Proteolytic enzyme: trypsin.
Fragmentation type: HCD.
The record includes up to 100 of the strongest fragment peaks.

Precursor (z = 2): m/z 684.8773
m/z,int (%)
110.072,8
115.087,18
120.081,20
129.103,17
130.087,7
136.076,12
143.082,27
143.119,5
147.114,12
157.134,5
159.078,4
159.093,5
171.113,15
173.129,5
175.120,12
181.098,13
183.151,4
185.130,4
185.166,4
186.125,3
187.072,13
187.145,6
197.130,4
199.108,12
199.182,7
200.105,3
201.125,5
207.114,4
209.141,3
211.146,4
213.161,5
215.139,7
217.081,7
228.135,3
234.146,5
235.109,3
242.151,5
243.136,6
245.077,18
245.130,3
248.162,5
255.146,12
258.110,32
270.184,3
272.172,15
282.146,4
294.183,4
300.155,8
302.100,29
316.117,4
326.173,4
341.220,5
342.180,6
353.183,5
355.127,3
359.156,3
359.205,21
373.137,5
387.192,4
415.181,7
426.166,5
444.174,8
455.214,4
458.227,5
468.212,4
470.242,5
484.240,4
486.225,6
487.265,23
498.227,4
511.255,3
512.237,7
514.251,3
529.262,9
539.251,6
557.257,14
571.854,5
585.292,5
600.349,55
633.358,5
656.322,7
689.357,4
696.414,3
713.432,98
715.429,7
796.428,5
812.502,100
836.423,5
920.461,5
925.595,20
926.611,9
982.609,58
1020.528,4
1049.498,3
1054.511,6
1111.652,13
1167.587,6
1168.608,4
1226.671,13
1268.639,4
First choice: AADEGLVIIQSPR
Assignment confidence: high
PTMs: none | Bond coverage: 11 of 12 | Residues the ladder does not order: none
Assignments: 115.087 [a2]; 143.082 [b2]; 143.119 [internal-GL-CO]; 159.078 [internal-AD-CO]; 171.113 [internal-GL]; 175.120 [y1]; 185.166 [internal-LV-CO]; 187.072 [internal-AD]; 213.161 [internal-LV]; 217.081 [internal-DE-CO]; 242.151 [internal-IQ]; 245.077 [internal-DE]; 255.146 [y2-NH3]; 258.110 [b3]; 270.184 [internal-GLV]; 272.172 [y2]; 282.146 [internal-EGL-H2O]; 300.155 [internal-EGL]; 302.100 [internal-DEG]; 316.117 [internal-ADE]; 342.180 [y3-NH3]; 359.205 [y3]; 373.137 [internal-ADEG]; 415.181 [internal-DEGL]; 426.166 [b5-H2O]; 444.174 [b5]; 470.242 [y4-NH3]; 487.265 [y4]; 529.262 [a6]; 539.251 [b6-H2O]; 557.257 [b6]; 600.349 [y5]; 656.322 [b7]; 696.414 [y6-NH3]; 713.432 [y6]; 812.502 [y7]; 925.595 [y8]; 982.609 [y9]; 1111.652 [y10]; 1226.671 [y11]